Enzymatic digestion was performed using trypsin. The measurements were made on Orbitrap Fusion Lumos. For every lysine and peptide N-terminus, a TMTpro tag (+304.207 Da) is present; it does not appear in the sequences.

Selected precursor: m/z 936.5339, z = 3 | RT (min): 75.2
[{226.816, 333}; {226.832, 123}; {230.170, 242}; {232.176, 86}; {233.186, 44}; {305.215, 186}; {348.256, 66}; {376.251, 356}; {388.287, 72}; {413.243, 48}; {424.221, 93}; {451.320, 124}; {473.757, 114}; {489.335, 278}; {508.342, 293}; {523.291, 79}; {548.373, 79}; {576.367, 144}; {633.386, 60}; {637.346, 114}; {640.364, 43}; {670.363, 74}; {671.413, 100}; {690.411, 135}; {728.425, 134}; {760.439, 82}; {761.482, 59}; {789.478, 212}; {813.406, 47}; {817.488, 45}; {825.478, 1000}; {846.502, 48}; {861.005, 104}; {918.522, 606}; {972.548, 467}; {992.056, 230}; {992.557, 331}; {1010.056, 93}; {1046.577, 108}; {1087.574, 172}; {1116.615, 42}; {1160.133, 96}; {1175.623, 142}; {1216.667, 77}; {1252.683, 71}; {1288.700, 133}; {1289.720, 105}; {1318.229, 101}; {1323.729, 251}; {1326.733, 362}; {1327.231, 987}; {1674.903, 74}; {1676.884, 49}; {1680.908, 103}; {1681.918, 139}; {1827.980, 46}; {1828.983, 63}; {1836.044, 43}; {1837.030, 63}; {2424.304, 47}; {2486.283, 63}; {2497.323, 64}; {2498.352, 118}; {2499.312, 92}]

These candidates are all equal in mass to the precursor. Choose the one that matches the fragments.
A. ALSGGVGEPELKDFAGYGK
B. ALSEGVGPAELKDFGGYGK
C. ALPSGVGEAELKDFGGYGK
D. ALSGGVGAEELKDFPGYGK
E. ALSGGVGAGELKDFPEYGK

ALSGGVGAEELKDFPGYGK, candidate D.

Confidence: 0.99
Fragment matches: y1 at 451.320; y2 at 508.342; y4 at 728.425; y5 at 825.478; y5^2+ at 413.243; y6 at 972.548; y7 at 1087.574; y8^2+ at 760.439; y13^2+ at 1010.056; y16^2+ at 1116.615; y17^2+ at 1160.133; y18^2+ at 1216.667; b1 at 376.251; b2 at 489.335; b3 at 576.367; b4 at 633.386; b5 at 690.411; b6 at 789.478; b7 at 846.502; b9 at 1046.577; b10 at 1175.623; b11 at 1288.700; b12^2+ at 861.005; b13 at 1836.044; b13^2+ at 918.522; b14^2+ at 992.056; a1 at 348.256; a3 at 548.373; a6 at 761.482; whole tag at 305.215; b14^2+ 13C at 992.557